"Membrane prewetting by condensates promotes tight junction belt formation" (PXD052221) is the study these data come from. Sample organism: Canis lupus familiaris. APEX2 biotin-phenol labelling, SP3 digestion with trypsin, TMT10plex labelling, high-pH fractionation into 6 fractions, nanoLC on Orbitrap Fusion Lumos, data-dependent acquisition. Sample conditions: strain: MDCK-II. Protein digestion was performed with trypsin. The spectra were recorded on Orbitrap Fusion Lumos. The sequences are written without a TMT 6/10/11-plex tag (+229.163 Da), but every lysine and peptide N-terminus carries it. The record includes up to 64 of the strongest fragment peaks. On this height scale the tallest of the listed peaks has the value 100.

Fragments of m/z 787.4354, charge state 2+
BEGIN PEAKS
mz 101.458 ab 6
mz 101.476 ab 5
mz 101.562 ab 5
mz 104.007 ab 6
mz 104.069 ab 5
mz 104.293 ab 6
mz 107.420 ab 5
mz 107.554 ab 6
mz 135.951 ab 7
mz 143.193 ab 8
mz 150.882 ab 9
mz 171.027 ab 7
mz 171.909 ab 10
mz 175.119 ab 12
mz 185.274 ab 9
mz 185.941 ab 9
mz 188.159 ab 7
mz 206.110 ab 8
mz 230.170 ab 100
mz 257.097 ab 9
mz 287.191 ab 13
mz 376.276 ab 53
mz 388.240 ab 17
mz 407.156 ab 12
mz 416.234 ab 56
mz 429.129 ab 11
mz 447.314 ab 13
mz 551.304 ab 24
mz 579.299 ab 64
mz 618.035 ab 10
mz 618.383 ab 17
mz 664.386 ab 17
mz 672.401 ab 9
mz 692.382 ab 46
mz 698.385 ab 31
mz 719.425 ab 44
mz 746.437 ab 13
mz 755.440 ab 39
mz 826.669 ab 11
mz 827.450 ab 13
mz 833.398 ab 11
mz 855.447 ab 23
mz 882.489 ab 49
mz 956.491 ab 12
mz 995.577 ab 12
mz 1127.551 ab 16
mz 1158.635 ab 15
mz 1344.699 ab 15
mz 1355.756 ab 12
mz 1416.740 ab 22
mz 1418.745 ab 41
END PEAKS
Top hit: GEYIYTGNAK
Confidence in the match: 0.99
Mods: only the fixed ones | Error: +0.6 ppm | Matched intensity: 62% | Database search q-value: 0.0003 | Source protein: Retinoblastoma-binding protein 5 (RBBP5, A0A8P0NTP1) | Position in protein: 220-229 | Taxon: Canis lupus | Observed mass: 1572.856 Da
Annotation:
m/z 230.170: intact tag
m/z 287.191: b1
m/z 376.276: y1
m/z 388.240: a2
m/z 416.234: b2
m/z 447.314: y2
m/z 551.304: a3
m/z 579.299: b3
m/z 618.383: y4
m/z 664.386: a4
m/z 692.382: b4
m/z 719.425: y5
m/z 827.450: a5
m/z 855.447: b5
m/z 882.489: y6
m/z 956.491: b6
m/z 995.577: y7
m/z 1127.551: b8
m/z 1158.635: y8